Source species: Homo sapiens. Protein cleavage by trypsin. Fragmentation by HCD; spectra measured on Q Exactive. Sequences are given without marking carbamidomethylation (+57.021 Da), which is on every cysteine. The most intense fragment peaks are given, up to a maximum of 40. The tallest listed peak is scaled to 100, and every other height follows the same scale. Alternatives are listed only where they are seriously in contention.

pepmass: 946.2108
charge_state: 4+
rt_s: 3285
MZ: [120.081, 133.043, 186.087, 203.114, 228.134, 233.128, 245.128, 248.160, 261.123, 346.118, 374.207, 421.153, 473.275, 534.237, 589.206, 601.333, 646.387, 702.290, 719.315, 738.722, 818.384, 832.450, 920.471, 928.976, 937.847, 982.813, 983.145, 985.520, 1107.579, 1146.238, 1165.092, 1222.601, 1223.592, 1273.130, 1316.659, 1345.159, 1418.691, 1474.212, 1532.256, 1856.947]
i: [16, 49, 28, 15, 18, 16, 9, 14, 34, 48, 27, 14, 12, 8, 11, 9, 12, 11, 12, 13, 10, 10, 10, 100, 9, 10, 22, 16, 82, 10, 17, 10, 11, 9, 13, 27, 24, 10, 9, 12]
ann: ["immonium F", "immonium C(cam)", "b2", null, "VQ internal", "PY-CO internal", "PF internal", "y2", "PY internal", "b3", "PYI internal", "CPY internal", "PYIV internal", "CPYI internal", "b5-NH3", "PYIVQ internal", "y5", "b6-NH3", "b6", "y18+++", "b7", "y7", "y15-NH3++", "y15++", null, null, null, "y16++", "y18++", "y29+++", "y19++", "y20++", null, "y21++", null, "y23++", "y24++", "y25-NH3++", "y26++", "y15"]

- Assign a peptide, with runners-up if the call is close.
  - ANCPYIVQFGSTDDPFLPWKEQQEVADRLETK: 99%

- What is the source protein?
  Serine hydrolase RBBP9 (RBBP9, O75884), residues 125 to 156.

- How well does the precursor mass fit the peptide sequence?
  Theoretical m/z 946.2096; mass error +1.2 ppm.